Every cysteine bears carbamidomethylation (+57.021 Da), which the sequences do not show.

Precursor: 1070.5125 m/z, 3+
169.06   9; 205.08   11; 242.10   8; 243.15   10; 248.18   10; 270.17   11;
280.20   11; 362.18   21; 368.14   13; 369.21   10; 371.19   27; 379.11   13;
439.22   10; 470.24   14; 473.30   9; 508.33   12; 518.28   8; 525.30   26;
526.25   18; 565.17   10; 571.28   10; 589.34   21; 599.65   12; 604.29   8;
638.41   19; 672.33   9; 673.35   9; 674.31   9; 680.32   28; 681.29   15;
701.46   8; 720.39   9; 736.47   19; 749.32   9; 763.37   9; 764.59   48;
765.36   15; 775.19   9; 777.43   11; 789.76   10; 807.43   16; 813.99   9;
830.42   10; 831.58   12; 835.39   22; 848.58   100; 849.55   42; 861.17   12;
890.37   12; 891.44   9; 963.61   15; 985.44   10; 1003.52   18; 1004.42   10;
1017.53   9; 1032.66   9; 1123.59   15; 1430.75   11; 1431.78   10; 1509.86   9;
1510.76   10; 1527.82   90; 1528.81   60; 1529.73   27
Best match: LEQVCFAPLSAYGM[Oxidation]VPGSYCDPLLYNTK, 0.99
Molecular formula: C144H217N33O44S3 | Matched intensity: 52% | Protein: Uncharacterized protein (TB927.1.4230, Q4GYF5) | Residues: 76-103 | Protein's organism: Trypanosoma brucei | Neutral mass: 3208.516 Da | Order taken from the database: L1-E2, C5-F6, A7-M14, G17-Y19, P22-L23, T27-K28
Explained peaks: 243.15 b2; 248.18 y2; 362.18 y3; 371.19 b3; 470.24 b4; 525.30 y4; 638.41 y5; 764.59 y13^2; 777.43 b6; 813.99 y14^2; 830.42 b7-H2O; 848.58 y7; 849.55 y7 iso1; 890.37 b16^2; 963.61 y8; 1123.59 y9; 1430.75 y12; 1431.78 y12 iso1; 1510.76 y13-NH3; 1527.82 y13; 1528.81 y13 iso1

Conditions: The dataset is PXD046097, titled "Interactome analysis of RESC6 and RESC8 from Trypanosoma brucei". The sample is from Trypanosoma brucei. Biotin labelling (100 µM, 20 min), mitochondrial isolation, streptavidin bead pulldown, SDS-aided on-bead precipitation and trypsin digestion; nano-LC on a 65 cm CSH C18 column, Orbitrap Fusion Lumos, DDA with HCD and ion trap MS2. Recorded for this sample: strain: procyclic form 29-13; material: mitochondrial extract; extract: streptavidin pulldown of biotinylated proteins; genotype: RESC6-TurboID, RESC14 RNAi. The proteins were cleaved with trypsin. Fragmentation by HCD; spectra measured on Orbitrap Fusion Lumos. Low-resolution MS/MS; allow 0.5 m/z on fragment masses.